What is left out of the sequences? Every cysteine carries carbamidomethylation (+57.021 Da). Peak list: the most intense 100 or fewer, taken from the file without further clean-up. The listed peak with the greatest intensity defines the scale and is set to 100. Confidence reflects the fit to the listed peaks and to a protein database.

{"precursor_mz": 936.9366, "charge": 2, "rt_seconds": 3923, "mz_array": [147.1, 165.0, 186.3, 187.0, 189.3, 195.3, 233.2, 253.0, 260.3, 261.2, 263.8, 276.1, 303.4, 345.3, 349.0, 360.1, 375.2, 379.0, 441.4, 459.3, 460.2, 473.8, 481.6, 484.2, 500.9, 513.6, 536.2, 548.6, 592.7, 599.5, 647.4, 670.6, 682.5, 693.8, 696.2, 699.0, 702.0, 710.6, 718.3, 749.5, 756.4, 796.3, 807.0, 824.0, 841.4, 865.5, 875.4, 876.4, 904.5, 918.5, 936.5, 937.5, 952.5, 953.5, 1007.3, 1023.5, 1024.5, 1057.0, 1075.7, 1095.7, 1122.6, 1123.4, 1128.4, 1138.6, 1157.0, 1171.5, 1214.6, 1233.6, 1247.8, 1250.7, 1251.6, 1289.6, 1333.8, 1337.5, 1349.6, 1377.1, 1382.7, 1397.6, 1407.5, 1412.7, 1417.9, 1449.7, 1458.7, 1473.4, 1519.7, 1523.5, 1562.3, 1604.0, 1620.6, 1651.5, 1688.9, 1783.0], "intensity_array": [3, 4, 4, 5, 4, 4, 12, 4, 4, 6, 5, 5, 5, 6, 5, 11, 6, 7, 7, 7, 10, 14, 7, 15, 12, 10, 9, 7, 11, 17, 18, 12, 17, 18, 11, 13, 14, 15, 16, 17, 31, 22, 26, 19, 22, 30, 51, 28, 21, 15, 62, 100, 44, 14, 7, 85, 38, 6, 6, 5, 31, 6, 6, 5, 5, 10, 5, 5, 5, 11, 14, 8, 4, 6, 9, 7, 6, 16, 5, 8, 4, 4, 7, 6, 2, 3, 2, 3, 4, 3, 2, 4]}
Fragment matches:
y1 147.1
a2 233.2
y2 260.3
b2 261.2
y4 484.2
y5 647.4
y6 718.3
y13++ 756.4
y14++ 807.0
y7 865.5
y8 952.5
y8 isotope 953.5
y9 1023.5
y9 isotope 1024.5
y10 1122.6
y11-NH3 1233.6
y11 1250.7
y12 1397.6
Suggested sequence: METNM(ox)QVASFAYSHIK
Confidence: 0.99
Also possible: n/a
Modifications: oxidation on M5
Theoretical neutral mass: 1871.8546 Da
Matched intensity: 33%
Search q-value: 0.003
Protein: Vitellogenin 2 (vtg2, Q1MTC4)
Order not shown by the fragments: M1-E2, S13-H14

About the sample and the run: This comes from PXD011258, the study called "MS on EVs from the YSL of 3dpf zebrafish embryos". The biological source of the sample is Danio rerio. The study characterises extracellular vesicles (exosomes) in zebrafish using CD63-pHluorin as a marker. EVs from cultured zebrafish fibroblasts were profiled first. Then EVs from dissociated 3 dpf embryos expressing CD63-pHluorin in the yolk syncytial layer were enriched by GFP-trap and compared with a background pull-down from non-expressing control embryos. Conditions of this sample: material: extracellular vesicles. Digest: trypsin. Spectra from LTQ Orbitrap, fragmentation method HCD. Fragment masses are of low resolution, good to about 0.5 m/z.